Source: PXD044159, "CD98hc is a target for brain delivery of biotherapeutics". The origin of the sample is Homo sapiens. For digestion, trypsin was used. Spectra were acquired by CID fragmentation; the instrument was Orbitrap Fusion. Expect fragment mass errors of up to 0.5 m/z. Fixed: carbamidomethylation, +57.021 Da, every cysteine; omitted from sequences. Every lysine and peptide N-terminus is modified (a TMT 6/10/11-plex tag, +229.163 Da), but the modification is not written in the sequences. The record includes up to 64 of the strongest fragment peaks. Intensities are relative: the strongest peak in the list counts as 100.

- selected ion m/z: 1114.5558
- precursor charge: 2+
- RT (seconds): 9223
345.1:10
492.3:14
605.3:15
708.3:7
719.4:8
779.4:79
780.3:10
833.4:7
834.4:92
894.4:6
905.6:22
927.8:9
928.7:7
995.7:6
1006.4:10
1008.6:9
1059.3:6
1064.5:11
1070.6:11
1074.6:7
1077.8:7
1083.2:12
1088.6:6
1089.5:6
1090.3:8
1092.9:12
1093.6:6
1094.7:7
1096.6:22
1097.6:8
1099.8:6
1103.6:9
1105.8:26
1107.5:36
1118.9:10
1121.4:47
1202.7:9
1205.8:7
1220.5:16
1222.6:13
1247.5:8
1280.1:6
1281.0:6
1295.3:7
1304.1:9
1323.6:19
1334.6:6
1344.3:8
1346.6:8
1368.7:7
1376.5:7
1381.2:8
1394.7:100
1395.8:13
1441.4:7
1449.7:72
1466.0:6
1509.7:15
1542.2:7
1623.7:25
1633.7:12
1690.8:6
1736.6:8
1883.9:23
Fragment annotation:
ion	m/z
y6	708.3
y7	779.4
y8	894.4
y9	1008.6
y10	1107.5
y11	1222.6
y12	1323.6
y13	1394.7
y14	1509.7
y15	1623.7
y17	1883.9
b1	345.1
b2	492.3
b3	605.3
b4	719.4
b5	834.4
b6	905.6
b7	1006.4
b8	1121.4
b9	1220.5
b10	1334.6
b11	1449.7
b13	1633.7
b14	1690.8
y13-H2O	1376.5
a8	1093.6
precursor-H2O++	1105.8
y7 iso1	780.3
y13 iso1	1395.8
Possible identities:
1. DFINDATDVNDALGYVTR: 99%
Mods: only the fixed ones; Calculated mass: 2227.0960 Da; Intensity explained: 72%; Bonds covered: 14 of 17; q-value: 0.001; Protein: Collagen alpha-1(VI) chain (COL6A1, P12109); Protein positions: 908-925; Species: Homo sapiens; Observed mass: 2227.097 Da